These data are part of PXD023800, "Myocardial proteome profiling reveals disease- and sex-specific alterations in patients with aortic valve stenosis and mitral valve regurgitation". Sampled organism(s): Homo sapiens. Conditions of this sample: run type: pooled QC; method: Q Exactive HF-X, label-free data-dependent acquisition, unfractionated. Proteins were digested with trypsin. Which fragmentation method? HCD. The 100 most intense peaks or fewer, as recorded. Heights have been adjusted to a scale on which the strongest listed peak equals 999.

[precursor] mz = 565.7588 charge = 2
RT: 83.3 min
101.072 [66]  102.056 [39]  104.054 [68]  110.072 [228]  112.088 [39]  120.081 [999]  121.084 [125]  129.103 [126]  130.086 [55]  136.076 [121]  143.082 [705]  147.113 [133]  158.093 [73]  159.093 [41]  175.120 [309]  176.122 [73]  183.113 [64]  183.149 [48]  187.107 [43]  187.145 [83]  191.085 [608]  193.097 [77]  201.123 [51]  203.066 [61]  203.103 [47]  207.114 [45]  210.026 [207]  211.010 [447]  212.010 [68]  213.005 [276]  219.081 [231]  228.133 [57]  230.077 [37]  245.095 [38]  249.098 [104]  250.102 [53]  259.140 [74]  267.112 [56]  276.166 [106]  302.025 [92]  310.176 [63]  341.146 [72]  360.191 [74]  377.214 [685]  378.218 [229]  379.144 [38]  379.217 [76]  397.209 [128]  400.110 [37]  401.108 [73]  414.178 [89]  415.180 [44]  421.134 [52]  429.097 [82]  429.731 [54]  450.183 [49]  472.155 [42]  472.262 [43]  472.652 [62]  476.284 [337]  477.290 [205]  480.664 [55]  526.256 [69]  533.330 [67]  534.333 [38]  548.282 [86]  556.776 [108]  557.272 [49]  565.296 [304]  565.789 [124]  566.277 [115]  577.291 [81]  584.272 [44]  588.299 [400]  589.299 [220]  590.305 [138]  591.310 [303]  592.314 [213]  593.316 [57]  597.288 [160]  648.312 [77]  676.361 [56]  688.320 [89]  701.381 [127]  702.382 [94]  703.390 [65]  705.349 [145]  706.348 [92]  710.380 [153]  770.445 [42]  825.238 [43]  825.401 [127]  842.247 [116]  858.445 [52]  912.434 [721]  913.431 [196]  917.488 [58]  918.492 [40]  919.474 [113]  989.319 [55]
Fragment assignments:
* 147.11 = y1
* 310.18 = y2
* 397.21 = y3
* 526.26 = y4
* 597.29 = y5
* 710.38 = y6
* 825.40 = y7
* 912.43 = y8
* 219.08 = b2
* 421.13 = b4
* 129.10 = y1-H2O
* 130.09 = y1-NH3
* 191.09 = a2
* 102.06 = E immonium
* 104.05 = M immonium
* 136.08 = Y immonium
* 913.43 = y8 isotope
Assignment: SMSDLAESYK [confident, 99%]
Mods: none
Mass error: +6.1 ppm
Matched intensity: 22%
Cleavages seen: 8 of 9
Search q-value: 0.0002
Species: Homo sapiens
Measured neutral mass: 1129.503 Da
Order not shown by the fragments: S1-M2